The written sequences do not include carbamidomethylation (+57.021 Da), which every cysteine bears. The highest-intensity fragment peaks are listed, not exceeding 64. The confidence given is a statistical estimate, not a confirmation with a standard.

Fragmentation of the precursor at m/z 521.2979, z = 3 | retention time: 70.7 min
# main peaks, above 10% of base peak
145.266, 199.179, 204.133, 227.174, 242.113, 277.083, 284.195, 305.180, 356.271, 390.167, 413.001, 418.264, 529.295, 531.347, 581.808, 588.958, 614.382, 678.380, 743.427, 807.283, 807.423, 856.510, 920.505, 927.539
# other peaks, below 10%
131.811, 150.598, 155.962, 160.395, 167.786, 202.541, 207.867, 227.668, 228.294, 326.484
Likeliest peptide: LIGVSTALEM[+15.9949]ILTGK, 99%
Elemental formula: C69H124N16O22S
Calculated mass: 1560.8797 Da
Mass error: -5.0 ppm
Matched intensity: 75%
Bonds covered: 9 of 14
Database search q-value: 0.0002
Neutral mass: 1560.872 Da
Residues the ladder does not order: V4-A7, G14-K15
What each peak is: 199.179 [a_2]; 204.133 [y_2]; 227.174 [b_2]; 277.083 [EM[+15.9949] internal]; 284.195 [b_3]; 305.180 [y_3]; 390.167 [LEM[+15.9949] internal]; 418.264 [y_4]; 531.347 [y_5]; 614.382 [y_6-CH4SO]; 678.380 [y_6]; 743.427 [y_7-CH4SO]; 807.423 [y_7]; 856.510 [y_8-CH4SO]; 920.505 [y_8]; 927.539 [y_9-CH4SO]

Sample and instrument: Digestion of the proteins employed trypsin. Instrument: Orbitrap Fusion Lumos; fragmentation: HCD.